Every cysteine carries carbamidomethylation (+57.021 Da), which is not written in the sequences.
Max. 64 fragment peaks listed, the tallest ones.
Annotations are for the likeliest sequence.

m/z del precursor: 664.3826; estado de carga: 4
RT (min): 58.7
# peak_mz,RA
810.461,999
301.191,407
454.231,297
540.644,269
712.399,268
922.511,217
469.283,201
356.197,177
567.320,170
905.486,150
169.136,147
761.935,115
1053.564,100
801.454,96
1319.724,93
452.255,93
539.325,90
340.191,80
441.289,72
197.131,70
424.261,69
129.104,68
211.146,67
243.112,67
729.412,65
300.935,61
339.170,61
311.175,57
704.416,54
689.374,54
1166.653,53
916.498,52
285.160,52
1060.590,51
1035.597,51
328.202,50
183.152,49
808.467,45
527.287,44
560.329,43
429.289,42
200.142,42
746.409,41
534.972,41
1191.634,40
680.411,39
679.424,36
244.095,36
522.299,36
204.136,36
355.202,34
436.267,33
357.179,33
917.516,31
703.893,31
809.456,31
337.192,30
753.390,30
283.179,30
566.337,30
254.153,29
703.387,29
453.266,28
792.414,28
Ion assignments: {"y2+": 204.136, "y3+": 301.191, "y4+": 429.289, "y5+": 560.329, "y6+": 689.374, "y8+": 916.498, "y9+": 1053.564, "y9++": 527.287, "y10+": 1166.653, "y13++": 712.399, "y14++": 761.935, "y15++": 810.461, "y15+++": 540.644, "y20+++": 729.412, "b3+": 285.160, "b4+": 356.197, "b5+": 469.283, "b6+": 566.337, "b7+": 679.424, "b8+": 808.467, "b9+": 922.511, "b10+": 1035.597, "y1-H2O+": 129.104, "y3-H2O+": 283.179, "y13-H2O++": 703.387, "y15-H2O++": 801.454, "b4-NH3+": 339.170, "b5-NH3+": 452.255, "b9-NH3+": 905.486, "a4+": 328.202, "a5+": 441.289, "int. PV-CO": 169.136, "int. LP-CO": 183.152, "int. PV": 197.131, "int. LP": 211.146, "int. GNA": 243.112, "int. EN": 244.095, "int. PVG": 254.153, "int. PLE": 340.191, "int. PVGT": 355.202, "int. LEN": 357.179, "int. NIPV": 424.261, "int. PLENI": 567.320, "y13-H2O++ iso1": 703.893}
Top hit: IGNALPLENIPVGTVIHNIEMKPGK - confident
Chemical formula: C119H200N32O34S
Calculated monoisotopic mass: 2653.4625 Da
Intensity explained: 81%
Species: Carnobacterium divergens
Neutral mass: 2653.501 Da
Residues whose order the peaks leave open: I1-N3, G13-V15, N18-I19, G24-K25

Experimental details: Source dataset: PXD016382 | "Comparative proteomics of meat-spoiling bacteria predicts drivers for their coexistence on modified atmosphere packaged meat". Conditions of this sample: material: bacterial cells; medium: meat simulation medium; time: exponential growth phase. Proteolytic enzyme: trypsin. The spectra come from Q Exactive HF-X, and fragmentation was by HCD.